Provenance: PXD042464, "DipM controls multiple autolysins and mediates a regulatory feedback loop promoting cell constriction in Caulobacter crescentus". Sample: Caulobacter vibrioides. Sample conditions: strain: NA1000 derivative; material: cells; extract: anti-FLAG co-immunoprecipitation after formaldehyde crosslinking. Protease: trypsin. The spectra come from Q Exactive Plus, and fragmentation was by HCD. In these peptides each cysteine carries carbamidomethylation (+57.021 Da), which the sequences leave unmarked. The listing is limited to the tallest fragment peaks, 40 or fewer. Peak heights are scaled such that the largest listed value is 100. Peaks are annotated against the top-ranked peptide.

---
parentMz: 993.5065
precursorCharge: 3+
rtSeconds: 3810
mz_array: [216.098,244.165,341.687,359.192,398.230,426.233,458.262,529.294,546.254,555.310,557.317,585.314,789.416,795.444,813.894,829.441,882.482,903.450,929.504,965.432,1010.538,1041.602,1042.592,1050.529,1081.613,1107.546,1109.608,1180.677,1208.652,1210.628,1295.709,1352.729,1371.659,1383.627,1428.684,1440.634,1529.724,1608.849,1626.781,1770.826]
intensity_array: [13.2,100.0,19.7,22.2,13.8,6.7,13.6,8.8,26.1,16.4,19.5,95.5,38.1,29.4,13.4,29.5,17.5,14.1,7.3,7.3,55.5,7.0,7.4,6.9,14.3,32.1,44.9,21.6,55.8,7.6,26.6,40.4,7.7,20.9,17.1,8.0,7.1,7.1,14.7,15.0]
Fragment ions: 244.165 = y2; 585.314 = b4; 1010.538 = b8; 1109.608 = b9; 1352.729 = b12; 789.416 = y7; 1107.546 = y10; 795.444 = b6; 1295.709 = b11; 546.254 = internal-PYAVD; 359.192 = y3; 341.687 = b5(2+); 557.317 = a4; 882.482 = b7; 1428.684 = y13; 555.310 = b9(2+); 1770.826 = y17; 1626.781 = y15; 1081.613 = a9; 903.450 = y8; 398.230 = b6(2+); 458.262 = y4; 813.894 = y15(2+); 216.098 = internal-SQ; 529.294 = y5; 1371.659 = y12; 1529.724 = y14; 1050.529 = y9; 426.233 = internal-PLSQ
Plausible peptides:
1. REWLPLSQVVSGPTGYTGFNPYAVDPK - confident, 99%
Modified residues: none
Theoretical neutral mass: 2977.4974 Da
Bond coverage: 20 of 26
Protein match: Acylamino-acid-releasing enzyme (CCNA_03355, A0A0H3CC42)
Residues: 246-272
Taxon: Caulobacter vibrioides